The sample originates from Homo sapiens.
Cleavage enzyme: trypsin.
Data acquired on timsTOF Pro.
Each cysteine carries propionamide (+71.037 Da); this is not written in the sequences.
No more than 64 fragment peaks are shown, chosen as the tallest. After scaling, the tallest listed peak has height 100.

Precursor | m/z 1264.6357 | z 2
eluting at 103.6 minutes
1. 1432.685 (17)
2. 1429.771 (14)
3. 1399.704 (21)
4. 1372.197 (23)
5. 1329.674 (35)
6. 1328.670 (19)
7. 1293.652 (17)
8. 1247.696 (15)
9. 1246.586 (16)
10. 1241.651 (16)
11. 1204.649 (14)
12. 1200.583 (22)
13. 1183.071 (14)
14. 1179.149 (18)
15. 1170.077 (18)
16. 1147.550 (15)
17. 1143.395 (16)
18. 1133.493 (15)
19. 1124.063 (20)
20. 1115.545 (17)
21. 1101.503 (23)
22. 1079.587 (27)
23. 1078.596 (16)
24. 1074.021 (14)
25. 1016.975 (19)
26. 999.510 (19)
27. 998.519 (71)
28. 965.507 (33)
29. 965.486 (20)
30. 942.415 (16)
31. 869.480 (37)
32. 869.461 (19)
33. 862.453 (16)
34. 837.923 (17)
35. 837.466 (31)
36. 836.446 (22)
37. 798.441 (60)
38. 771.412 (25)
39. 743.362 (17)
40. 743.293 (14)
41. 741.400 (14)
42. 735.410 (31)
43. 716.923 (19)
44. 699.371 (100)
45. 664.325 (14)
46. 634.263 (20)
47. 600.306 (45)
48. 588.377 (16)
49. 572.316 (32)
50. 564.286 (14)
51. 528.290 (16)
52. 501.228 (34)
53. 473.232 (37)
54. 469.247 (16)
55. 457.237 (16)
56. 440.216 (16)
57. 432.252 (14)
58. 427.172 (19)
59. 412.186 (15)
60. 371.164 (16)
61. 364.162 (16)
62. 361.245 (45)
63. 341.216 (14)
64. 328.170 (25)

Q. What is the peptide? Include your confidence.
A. DGVSAAVVVAEMASYLETM[Oxidation]NITLK
Confidence: 99%

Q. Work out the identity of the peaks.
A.
m/z 361.25: y3
m/z 412.19: b5-H2O
m/z 501.23: b6
m/z 588.38: y5
m/z 600.31: b7
m/z 699.37: b8
m/z 735.41: y6
m/z 798.44: b9
m/z 836.45: y7
m/z 869.48: b10
m/z 965.51: y8
m/z 998.52: b11
m/z 1078.60: y9
m/z 1170.08: y22-NH3^2
m/z 1200.58: b13
m/z 1241.65: y10
m/z 1328.67: y11
m/z 1399.70: y12
m/z 1432.69: b15-H2O

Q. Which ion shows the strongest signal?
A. Ion: b8. m/z: 699.371. Corresponds to the first 8 residues (DGVSAAVV), charge 1+.

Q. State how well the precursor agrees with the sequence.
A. The m/z calculates to 1264.6348, so the error is +0.7 ppm.

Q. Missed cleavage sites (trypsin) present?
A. No, none.

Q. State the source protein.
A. Glucose 1,6-bisphosphate synthase (PGM2L1, Q6PCE3), residues 449 to 472.